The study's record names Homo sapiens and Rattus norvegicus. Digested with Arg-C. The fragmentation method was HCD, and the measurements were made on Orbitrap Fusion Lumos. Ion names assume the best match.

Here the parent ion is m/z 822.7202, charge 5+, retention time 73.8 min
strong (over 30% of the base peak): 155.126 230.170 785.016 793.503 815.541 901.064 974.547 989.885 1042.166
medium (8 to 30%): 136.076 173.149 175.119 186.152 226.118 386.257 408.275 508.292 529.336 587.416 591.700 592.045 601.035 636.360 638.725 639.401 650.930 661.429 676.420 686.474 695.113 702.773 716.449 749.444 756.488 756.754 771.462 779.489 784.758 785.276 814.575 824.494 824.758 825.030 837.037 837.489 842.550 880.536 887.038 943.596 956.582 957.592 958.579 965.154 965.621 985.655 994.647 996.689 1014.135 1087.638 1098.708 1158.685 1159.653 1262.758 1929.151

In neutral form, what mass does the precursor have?
Taking the proton mass 1.00728 off the m/z and then multiplying by 5 gives 4108.565 Da.

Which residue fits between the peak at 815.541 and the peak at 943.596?
The observed gap, 128.055, agrees with the residue mass of glutamine (Q), 128.059.

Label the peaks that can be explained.
m/z 175.119: y1+
m/z 508.292: y4+
m/z 749.444: y6+
m/z 974.547: y8+
m/z 1087.638: y9+
m/z 1158.685: y10+
m/z 1042.166: y14++
m/z 695.113: y14+++
m/z 1098.708: y15++
m/z 880.536: y19+++
m/z 815.541: b3+
m/z 408.275: b3++
m/z 943.596: b4+
m/z 650.930: b5++
m/z 793.503: b8++
m/z 529.336: b8+++
m/z 601.035: b10+++
m/z 957.592: b11++
m/z 638.725: b11+++
m/z 1014.135: b12++
m/z 676.420: b12+++
m/z 226.118: internal PQ
m/z 136.076: imm. Y
m/z 230.170: tag ion

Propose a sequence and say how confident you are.
- (tmt)-K(tmt)IDQK(tmt)AVDSQILPK(tmt)IK(tmt)AIPQLQGYLR (99%)

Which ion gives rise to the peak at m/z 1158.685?
It is y10+ at m/z 1158.685: the last 10 residues (AIPQLQGYLR), charge 1+.

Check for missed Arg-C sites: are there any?
The peptide contains none.